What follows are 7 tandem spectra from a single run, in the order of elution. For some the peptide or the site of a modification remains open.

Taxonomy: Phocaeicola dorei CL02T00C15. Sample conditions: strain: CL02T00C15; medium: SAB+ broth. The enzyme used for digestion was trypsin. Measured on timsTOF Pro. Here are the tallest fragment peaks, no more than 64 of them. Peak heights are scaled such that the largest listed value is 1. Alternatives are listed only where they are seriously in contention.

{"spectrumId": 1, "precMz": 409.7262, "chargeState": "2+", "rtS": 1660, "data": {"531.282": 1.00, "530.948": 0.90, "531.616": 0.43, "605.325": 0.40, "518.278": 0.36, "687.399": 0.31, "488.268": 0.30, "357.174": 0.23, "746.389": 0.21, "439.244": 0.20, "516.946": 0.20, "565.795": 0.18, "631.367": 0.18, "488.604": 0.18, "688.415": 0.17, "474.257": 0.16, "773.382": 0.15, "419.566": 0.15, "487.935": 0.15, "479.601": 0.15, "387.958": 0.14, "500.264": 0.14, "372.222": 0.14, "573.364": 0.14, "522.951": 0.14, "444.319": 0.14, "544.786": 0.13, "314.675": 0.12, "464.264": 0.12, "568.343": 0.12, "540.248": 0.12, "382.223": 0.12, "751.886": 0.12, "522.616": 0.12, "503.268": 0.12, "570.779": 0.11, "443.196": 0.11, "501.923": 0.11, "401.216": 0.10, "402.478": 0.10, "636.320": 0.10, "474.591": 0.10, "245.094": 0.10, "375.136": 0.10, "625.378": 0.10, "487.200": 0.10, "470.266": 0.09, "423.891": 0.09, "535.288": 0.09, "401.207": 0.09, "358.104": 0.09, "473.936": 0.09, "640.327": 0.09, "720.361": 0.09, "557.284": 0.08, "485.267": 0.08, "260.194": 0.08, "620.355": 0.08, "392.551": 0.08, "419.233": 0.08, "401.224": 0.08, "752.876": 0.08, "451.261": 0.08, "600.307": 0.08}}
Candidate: MNELIAK
Estimated confidence: 90%
Next best: n/a
Matched intensity: 8%
Cleavages seen: 3 of 6
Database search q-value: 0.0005
Fragment assignments:
ion	m/z
b3-NH3	358.104
b3	375.136
prec-NH3 2+	401.216
y4	444.319
y5	573.364
y6	687.399

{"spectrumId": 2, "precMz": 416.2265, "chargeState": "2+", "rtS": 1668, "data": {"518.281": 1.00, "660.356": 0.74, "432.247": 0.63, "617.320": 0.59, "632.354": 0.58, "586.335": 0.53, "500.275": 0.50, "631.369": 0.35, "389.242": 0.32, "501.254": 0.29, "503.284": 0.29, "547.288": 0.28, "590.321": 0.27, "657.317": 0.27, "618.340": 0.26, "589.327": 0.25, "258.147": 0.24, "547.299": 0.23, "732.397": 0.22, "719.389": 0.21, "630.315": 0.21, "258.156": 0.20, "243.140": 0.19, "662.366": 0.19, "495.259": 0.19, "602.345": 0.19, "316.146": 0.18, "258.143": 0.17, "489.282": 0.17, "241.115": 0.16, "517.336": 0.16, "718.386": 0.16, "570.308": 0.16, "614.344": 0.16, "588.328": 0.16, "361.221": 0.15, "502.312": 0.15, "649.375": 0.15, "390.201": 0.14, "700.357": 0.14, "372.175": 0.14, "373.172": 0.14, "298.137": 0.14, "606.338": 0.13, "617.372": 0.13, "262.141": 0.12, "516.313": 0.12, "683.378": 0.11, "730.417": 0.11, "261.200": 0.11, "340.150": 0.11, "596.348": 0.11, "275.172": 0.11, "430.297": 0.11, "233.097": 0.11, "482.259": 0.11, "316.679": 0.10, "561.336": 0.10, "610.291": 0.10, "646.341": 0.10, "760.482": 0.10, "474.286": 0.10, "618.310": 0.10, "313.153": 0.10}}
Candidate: EAIELEK
Estimated confidence: 90%
Next best: n/a
Matched intensity: 20%
Cleavages seen: 3 of 6
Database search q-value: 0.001
Fragment assignments:
ion	m/z
y2-H2O	258.143
y3	389.242
y4-H2O	500.275
y4-NH3	501.254
y4	518.281
y5-NH3	614.344
y5	631.369

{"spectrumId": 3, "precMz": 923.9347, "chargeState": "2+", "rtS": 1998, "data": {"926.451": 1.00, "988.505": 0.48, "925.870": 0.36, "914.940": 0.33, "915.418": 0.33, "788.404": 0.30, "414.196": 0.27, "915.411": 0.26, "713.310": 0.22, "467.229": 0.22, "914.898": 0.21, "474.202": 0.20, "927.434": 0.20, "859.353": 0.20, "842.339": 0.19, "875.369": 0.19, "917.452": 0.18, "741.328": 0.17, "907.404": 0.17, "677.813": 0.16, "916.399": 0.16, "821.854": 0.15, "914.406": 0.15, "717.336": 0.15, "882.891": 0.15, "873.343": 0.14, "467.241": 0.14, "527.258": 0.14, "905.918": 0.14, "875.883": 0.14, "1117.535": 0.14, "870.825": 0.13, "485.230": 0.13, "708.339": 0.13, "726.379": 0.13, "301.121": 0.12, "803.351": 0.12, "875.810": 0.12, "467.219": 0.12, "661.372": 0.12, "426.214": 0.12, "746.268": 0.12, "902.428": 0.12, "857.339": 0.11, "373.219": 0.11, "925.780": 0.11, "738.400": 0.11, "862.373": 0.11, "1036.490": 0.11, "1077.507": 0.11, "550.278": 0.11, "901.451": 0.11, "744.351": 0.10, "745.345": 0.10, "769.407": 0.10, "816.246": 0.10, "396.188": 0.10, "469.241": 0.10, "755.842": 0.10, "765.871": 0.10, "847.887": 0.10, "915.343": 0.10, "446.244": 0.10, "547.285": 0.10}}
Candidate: EGNIAMNEPGSSLSSPTR
Estimated confidence: 90%
Next best: n/a
Matched intensity: 27%
Cleavages seen: 6 of 17
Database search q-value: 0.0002
Fragment assignments:
ion	m/z
y3	373.219
b4-H2O	396.188
b4	414.196
b5-H2O	467.229
b5	485.230
y5	547.285
y11-H2O 2+	550.278
y14-H2O 2+	708.339
y14 2+	717.336
b8-NH3	842.339
b8	859.353
prec-H2O 2+	914.940
prec-NH3 2+	915.418
y10	988.505
y11	1117.535

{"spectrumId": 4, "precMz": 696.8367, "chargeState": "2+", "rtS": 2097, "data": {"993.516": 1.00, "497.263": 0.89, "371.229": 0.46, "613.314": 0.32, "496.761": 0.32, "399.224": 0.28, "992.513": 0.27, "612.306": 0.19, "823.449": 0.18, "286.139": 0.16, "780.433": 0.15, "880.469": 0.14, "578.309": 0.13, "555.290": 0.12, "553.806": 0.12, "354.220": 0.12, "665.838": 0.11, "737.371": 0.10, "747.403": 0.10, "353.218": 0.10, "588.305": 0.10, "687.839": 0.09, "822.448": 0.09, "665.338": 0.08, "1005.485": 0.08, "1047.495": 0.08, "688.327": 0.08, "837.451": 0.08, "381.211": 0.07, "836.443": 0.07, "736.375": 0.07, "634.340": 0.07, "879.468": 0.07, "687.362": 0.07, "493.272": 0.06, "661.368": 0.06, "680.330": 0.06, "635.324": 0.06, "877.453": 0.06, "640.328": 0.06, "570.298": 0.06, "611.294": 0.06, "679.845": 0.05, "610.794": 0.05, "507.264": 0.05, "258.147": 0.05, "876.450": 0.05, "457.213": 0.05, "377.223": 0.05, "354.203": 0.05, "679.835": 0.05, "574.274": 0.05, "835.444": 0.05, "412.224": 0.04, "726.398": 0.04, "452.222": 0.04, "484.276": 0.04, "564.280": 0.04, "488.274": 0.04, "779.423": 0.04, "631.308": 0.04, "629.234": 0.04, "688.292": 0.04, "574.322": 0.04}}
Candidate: TATNEEIQEMVK
Estimated confidence: 90%
Next best: n/a
Matched intensity: 8%
Cleavages seen: 5 of 11
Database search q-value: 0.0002
Fragment assignments:
ion	m/z
y3	377.223
y10 2+	610.794
y10 2+ isotope	611.294
b6-NH3	629.234
prec-H2O 2+	687.839
prec-NH3 2+	688.327
y6	747.403
y7	876.450
y8	1005.485

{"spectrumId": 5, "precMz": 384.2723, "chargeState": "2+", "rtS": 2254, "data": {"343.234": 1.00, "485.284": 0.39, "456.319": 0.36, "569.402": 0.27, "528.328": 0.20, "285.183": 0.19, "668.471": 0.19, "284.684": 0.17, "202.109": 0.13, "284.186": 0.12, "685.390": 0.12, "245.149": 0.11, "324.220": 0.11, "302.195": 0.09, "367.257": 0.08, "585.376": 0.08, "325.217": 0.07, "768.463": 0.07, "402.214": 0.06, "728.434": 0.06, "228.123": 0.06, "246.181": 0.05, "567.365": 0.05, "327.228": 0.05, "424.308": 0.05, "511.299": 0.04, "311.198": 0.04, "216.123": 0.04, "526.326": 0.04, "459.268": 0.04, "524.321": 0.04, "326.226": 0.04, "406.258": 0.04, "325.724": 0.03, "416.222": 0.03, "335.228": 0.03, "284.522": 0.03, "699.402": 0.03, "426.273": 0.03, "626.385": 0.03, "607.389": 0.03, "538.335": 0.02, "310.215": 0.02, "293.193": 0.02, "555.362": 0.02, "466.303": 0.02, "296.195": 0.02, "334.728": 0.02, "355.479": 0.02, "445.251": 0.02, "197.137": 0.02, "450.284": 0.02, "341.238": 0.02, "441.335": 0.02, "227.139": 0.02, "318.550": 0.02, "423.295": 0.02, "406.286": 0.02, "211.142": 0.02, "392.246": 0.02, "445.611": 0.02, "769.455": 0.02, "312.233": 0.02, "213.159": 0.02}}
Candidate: VVIIPVK
Estimated confidence: 65%
Next best: VVLIPVK [35%]
The sequence fits with Ile and with Leu.
Fragment assignments under the best match:
ion	m/z
y2	246.181
internal IPV	310.215
y6-NH3 2+	326.226
y3	343.234
internal VIIP	423.295
y4	456.319
y5	569.402
y6	668.471

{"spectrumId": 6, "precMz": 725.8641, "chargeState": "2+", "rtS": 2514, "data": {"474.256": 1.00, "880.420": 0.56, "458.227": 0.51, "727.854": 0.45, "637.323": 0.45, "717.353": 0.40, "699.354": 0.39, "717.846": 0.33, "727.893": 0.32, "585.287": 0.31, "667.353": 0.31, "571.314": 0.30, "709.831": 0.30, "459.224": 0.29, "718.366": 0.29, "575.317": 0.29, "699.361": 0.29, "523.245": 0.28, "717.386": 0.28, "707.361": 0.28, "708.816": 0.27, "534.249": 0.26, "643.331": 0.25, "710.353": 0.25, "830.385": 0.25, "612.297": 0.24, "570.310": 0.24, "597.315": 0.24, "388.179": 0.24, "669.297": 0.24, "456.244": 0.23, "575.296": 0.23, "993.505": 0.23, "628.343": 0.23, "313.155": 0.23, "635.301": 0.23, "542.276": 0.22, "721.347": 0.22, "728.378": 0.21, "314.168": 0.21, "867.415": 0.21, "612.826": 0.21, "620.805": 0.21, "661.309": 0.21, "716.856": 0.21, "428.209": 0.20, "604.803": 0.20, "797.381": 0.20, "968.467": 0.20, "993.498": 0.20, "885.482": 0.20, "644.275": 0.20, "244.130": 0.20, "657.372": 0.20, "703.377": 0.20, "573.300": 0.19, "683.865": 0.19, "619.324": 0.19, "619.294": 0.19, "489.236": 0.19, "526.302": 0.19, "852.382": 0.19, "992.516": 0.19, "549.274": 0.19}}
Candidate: ITNELGWYPETK
Estimated confidence: 90%
Next best: n/a
Matched intensity: 24%
Cleavages seen: 4 of 11
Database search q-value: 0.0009
Protein match: dTDP-glucose 4,6-dehydratase (rfbB, A0A076IXR6)
Fragment assignments:
ion	m/z
y4-H2O	456.244
b4	458.227
y4	474.256
b5	571.314
y5	637.323
prec-H2O 2+	716.856
prec-NH3 2+	717.353
b7-NH3	797.381
y7	880.420
y8	993.505

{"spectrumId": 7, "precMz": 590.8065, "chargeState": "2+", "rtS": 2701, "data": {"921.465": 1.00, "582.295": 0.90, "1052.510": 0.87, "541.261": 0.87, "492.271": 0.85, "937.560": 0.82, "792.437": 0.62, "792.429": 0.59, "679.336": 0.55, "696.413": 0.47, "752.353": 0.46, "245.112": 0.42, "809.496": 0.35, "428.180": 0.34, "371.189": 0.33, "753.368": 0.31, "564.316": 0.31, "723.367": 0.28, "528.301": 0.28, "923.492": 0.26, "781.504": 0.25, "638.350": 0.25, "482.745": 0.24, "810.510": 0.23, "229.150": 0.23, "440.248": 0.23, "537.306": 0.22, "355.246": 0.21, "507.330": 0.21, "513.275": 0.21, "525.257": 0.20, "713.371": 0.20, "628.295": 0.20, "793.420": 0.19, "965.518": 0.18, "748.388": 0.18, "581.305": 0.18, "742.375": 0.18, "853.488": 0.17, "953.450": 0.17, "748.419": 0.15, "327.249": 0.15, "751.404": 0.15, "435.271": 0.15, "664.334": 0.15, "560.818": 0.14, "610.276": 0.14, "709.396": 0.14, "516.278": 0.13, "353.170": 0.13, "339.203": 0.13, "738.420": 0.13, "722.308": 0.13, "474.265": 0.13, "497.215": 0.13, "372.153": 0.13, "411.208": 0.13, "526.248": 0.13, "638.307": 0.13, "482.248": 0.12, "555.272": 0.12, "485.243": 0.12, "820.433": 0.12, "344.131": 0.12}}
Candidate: KMELDELFR
Estimated confidence: 99%
Next best: n/a
Matched intensity: 25%
Cleavages seen: 6 of 8
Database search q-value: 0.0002
Fragment assignments:
ion	m/z
b3-NH3	372.153
y3	435.271
b4-NH3	485.243
y4	564.316
prec-NH3 2+	582.295
y5	679.336
y6	792.429
y7	921.465
y8	1052.510